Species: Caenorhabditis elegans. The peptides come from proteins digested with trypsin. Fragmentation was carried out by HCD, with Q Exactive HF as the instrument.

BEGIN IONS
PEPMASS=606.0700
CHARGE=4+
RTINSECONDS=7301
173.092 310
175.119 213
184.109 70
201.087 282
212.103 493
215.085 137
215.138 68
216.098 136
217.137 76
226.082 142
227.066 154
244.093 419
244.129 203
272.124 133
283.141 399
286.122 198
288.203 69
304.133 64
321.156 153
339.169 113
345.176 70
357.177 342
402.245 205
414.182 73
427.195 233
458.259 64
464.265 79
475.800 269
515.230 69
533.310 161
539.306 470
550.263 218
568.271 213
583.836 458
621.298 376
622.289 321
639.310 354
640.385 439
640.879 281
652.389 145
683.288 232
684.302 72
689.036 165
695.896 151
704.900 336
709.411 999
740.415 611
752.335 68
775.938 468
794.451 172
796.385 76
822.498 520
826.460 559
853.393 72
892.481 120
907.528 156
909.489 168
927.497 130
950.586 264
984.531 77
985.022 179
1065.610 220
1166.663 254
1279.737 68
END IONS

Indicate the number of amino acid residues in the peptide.
The peptide is 22 residues long.

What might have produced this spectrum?
QDLPNAMTAAELTDKLGLHNLR
Match confidence: 0.99

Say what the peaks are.
ion	m/z
y6	709.411
y13^2	740.415
y15^2	826.460
y7	822.498
internal PN	212.103
y4	539.306
y14^2	775.938
y10^2	583.836
y11^2	640.385
b2	244.093
internal PNA	283.141
b6-18	621.298
b6	639.310
b3	357.177
y12^2	704.900
b6-17	622.289
internal TA	173.092
internal AE	201.087
y8^2	475.800
y8	950.586
y10	1166.663
y9	1065.610
b5-18	550.263
y1	175.119
b5	568.271
y3	402.245
internal DK	244.129
internal AMT-18	286.122
y19^3	689.036
y9^2	533.310
b2-17	227.066
y12-18^2	695.896
y5	652.389
b2-18	226.082
a2	216.098
internal AAE	272.124
y17^2	927.497
b3-18	339.169
y18^2	984.531
internal PNAM	414.182
b8-18	853.393
internal TDK	345.176
internal PN-28	184.109
y2	288.203
internal PNAMT	515.230
internal LT	215.138
y11	1279.737
b7-18	752.335
internal AMT	304.133
internal LTDK	458.259

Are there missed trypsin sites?
1 (after K15).